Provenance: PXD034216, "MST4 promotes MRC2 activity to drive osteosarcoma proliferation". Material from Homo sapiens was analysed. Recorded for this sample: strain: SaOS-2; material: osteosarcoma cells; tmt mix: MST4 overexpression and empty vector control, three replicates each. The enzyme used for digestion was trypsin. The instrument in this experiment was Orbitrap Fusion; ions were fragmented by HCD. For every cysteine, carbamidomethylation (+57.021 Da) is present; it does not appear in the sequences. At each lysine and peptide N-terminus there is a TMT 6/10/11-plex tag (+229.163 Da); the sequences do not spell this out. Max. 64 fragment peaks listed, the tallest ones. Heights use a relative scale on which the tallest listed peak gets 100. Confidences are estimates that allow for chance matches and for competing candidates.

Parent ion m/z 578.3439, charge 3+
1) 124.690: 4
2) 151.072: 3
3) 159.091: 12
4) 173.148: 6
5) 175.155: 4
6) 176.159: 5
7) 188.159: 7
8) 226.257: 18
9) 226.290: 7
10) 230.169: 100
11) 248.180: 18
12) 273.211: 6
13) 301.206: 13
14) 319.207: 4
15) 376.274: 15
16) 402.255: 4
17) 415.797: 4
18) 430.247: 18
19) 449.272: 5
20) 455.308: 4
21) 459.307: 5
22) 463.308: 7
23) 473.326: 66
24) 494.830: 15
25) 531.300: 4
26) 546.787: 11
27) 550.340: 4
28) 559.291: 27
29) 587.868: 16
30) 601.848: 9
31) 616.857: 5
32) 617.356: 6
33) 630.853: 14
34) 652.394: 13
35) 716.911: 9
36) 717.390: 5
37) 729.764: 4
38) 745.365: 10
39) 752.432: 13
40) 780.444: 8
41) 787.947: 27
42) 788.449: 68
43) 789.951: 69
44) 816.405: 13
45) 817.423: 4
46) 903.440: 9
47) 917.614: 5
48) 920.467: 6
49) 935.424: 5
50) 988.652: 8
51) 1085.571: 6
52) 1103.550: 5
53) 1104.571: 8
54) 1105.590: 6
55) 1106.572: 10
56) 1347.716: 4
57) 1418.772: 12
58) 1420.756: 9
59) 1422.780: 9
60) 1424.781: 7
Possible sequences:
#1 AEEWASKPK (99%)
PTMs: only the fixed ones; Chemical formula: C71[13C]12H132N15[15N]3O21; Explained intensity: 48%; Bonds covered: 8 of 8; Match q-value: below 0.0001; Taxon: Homo sapiens; Precursor neutral mass: 1732.010 Da; Order not shown by the fragments: none
What each peak is:
1) 124.690: 4 unassigned
2) 151.072: 3 unassigned
3) 159.091: 12 Imm-W
4) 173.148: 6 unassigned
5) 175.155: 4 unassigned
6) 176.159: 5 unassigned
7) 188.159: 7 unassigned
8) 226.257: 18 unassigned
9) 226.290: 7 unassigned
10) 230.169: 100 whole tag
11) 248.180: 18 unassigned
12) 273.211: 6 a1
13) 301.206: 13 b1
14) 319.207: 4 unassigned
15) 376.274: 15 y1
16) 402.255: 4 a2
17) 415.797: 4 y3²⁺
18) 430.247: 18 b2
19) 449.272: 5 unassigned
20) 455.308: 4 unassigned
21) 459.307: 5 y4²⁺
22) 463.308: 7 unassigned
23) 473.326: 66 y2
24) 494.830: 15 y5²⁺
25) 531.300: 4 a3
26) 546.787: 11 unassigned
27) 550.340: 4 unassigned
28) 559.291: 27 b3
29) 587.868: 16 y6²⁺
30) 601.848: 9 unassigned
31) 616.857: 5 unassigned
32) 617.356: 6 unassigned
33) 630.853: 14 b7²⁺
34) 652.394: 13 y7²⁺
35) 716.911: 9 y8²⁺
36) 717.390: 5 unassigned
37) 729.764: 4 unassigned
38) 745.365: 10 b4
39) 752.432: 13 unassigned
40) 780.444: 8 unassigned
41) 787.947: 27 unassigned
42) 788.449: 68 unassigned
43) 789.951: 69 unassigned
44) 816.405: 13 b5
45) 817.423: 4 unassigned
46) 903.440: 9 b6
47) 917.614: 5 y4
48) 920.467: 6 unassigned
49) 935.424: 5 unassigned
50) 988.652: 8 y5
51) 1085.571: 6 unassigned
52) 1103.550: 5 unassigned
53) 1104.571: 8 unassigned
54) 1105.590: 6 unassigned
55) 1106.572: 10 unassigned
56) 1347.716: 4 unassigned
57) 1418.772: 12 unassigned
58) 1420.756: 9 unassigned
59) 1422.780: 9 unassigned
60) 1424.781: 7 unassigned